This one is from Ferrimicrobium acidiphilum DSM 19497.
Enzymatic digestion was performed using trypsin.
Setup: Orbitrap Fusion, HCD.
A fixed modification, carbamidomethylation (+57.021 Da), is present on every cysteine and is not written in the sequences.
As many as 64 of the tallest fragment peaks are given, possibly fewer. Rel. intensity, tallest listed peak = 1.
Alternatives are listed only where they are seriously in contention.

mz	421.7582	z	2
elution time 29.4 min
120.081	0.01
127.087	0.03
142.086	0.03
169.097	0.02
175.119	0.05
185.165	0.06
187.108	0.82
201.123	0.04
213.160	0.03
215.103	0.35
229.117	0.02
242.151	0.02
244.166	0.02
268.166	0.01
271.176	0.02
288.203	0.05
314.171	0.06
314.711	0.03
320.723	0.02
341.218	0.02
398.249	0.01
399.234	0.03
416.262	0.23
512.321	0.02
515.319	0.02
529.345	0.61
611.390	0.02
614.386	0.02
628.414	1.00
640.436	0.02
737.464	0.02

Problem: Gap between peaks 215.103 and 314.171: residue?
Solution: The spacing comes out at 99.068. That corresponds to valine (V), residue mass 99.068.

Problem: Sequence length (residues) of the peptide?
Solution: Residues: 7.

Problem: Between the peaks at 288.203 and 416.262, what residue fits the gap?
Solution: The peaks are 128.059 apart, matching glutamine (Q) with residue mass 128.059.

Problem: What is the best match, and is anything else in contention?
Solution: DVVLQLR
Match confidence: secure

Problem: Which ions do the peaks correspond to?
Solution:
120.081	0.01 none
127.087	0.03 none
142.086	0.03 none
169.097	0.02 none
175.119	0.05 y1+
185.165	0.06 internal-VL-CO
187.108	0.82 a2+
201.123	0.04 none
213.160	0.03 internal-VL
215.103	0.35 b2+
229.117	0.02 none
242.151	0.02 internal-LQ
244.166	0.02 none
268.166	0.01 none
271.176	0.02 y2-NH3+
288.203	0.05 y2+
314.171	0.06 b3+
314.711	0.03 y5++
320.723	0.02 none
341.218	0.02 internal-VLQ
398.249	0.01 y3-H2O+
399.234	0.03 y3-NH3+
416.262	0.23 y3+
512.321	0.02 y4-NH3+
515.319	0.02 none
529.345	0.61 y4+
611.390	0.02 y5-NH3+
614.386	0.02 none
628.414	1.00 y5+
640.436	0.02 none
737.464	0.02 none

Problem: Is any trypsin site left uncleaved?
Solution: Missed cleavages: none.

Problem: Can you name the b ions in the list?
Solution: b2 and b3.

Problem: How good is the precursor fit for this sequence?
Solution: The calculated m/z equals 421.7584; accordingly, the error equals -0.4 ppm.